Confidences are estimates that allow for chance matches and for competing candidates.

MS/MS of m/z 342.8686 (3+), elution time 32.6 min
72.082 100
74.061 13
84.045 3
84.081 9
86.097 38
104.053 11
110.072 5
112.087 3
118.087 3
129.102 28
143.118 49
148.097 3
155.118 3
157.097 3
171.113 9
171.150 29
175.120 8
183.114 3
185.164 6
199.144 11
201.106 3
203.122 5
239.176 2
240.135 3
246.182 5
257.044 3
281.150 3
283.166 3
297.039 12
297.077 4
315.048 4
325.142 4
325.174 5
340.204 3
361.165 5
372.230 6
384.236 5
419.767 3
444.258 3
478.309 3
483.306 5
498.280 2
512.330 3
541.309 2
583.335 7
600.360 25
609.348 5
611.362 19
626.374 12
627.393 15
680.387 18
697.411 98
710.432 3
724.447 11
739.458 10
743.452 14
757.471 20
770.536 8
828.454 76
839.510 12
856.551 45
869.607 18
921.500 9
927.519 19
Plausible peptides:
1. VVMPPTRAR (prob. 0.98)
Molecular formula: C44H79N15O11S; From protein: Lysosomal acid phosphatase (ACP2, P11117); Organism: Homo sapiens; Precursor neutral mass: 1025.584 Da
Peak annotations: {"175.120": "y1", "600.360": "y5", "697.411": "y6", "828.454": "y7", "927.519": "y8", "199.144": "b2", "583.335": "y5-NH3", "680.387": "y6-NH3", "340.204": "y6-H2O^2+", "171.150": "a2", "72.082": "immonium V", "74.061": "immonium T", "104.053": "immonium M", "112.087": "immonium R-NH3"}

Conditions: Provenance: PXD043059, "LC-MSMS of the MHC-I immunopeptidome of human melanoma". The sample originates from Homo sapiens. Sample details: extract: MHC class I immunoprecipitated peptides. The peptides were analyzed without enzymatic digestion. Instrument for these spectra: orbitrap.